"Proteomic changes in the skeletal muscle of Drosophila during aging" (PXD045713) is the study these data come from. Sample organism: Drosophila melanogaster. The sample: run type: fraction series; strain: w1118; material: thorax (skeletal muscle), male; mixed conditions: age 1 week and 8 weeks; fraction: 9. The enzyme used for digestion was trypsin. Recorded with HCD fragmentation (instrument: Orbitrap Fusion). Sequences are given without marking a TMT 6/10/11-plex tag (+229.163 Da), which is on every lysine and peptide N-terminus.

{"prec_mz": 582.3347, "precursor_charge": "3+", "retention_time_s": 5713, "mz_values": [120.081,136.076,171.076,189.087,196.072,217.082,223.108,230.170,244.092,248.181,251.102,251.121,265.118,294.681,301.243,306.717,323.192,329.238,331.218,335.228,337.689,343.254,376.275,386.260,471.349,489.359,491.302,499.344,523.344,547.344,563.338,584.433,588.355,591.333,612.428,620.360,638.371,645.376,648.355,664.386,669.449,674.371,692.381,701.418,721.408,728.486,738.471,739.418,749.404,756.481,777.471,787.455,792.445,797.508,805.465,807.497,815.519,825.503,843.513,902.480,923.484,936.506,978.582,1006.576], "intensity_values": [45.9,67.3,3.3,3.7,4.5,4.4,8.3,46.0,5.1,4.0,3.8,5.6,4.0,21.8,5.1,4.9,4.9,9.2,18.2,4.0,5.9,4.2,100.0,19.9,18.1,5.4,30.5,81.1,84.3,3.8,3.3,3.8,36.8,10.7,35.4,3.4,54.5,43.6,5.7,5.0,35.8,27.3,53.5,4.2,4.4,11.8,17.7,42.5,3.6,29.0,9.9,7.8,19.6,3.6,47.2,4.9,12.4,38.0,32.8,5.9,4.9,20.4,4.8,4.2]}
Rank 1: VGILGSSYTDFK, confident
Calculated monoisotopic mass: 1743.9813 Da
Mass error: +0.6 ppm
Cleavages seen: 11 of 11
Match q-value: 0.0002
Source protein: TEP1-F (Tep3, Q9NFV6)
Protein positions: 62-73
Stretches of unproven order: none
Assignments:
ion	m/z
y1	376.28
y2	523.34
y3	638.37
y4	739.42
y5	902.48
b1	329.24
b2	386.26
b3	499.34
b4	612.43
b5	669.45
b6	756.48
b7	843.51
b8	1006.58
y3-H2O	620.36
y4-H2O	721.41
b6-H2O	738.47
b7-H2O	825.50
a1	301.24
a3	471.35
a4	584.43
a6	728.49
a7	815.52
a8	978.58
internal-TD-CO	189.09
internal-TD	217.08
internal-SY-CO	223.11
internal-SY	251.10
internal-YT	265.12
Imm-F	120.08
Imm-Y	136.08
cleaved tag	230.17